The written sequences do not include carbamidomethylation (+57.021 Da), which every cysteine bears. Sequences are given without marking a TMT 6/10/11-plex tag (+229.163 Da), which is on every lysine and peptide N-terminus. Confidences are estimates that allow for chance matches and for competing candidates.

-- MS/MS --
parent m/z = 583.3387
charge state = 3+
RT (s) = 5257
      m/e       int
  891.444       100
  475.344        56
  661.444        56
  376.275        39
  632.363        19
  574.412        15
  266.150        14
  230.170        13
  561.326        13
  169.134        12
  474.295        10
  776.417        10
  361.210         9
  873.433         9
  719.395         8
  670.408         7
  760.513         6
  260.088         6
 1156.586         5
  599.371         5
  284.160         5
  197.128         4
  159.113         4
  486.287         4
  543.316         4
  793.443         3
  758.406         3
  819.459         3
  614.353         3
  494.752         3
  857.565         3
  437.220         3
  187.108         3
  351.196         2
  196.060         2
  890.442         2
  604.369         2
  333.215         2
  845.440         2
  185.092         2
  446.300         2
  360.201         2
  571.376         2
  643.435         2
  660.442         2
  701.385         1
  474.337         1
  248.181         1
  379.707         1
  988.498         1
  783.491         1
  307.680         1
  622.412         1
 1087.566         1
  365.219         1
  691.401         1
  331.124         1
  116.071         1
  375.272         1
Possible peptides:
- MLSASGDPVSVVK | confident
PTMs: only the fixed ones
Precursor error: -0.7 ppm
Matched intensity: 89%
Bonds covered: 12 of 12
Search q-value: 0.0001
From protein: Microsomal triglyceride transfer protein large subunit (Mttp, O08601)
Position in protein: 716-728
Species: Mus musculus
Neutral mass: 1746.994 Da
Residues whose order the peaks leave open: none
Ions assigned: y1 (376.275); y2 (475.344); y3 (574.412); y4 (661.444); y5 (760.513); y6 (857.565); b1 (361.210); b2 (474.295); b3 (561.326); b4 (632.363); b5 (719.395); b6 (776.417); b7 (891.444); b8 (988.498); b9 (1087.566); y4-H2O (643.435); b3-H2O (543.316); b4-H2O (614.353); b5-H2O (701.385); b6-H2O (758.406); b7-H2O (873.433); b10-H2O (1156.586); a1 (333.215); a2 (446.300); a4 (604.369); a5 (691.401); int(VS-CO) (159.113); int(PV-CO) (169.134); int(VS) (187.108); int(PV) (197.128); int(SGD) (260.088); int(PVS-H2O) (266.150); int(PVS) (284.160); int(ASGD) (331.124); whole tag (230.170)

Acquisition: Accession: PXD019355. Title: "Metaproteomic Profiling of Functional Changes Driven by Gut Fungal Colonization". Sample organism: Mus musculus. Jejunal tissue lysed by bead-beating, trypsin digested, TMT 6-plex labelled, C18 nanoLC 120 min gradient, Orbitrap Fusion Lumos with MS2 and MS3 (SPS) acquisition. The sample: material: jejunal tissue. The proteins were cleaved with trypsin. Acquisition details: instrument Orbitrap Fusion Lumos, fragmentation HCD.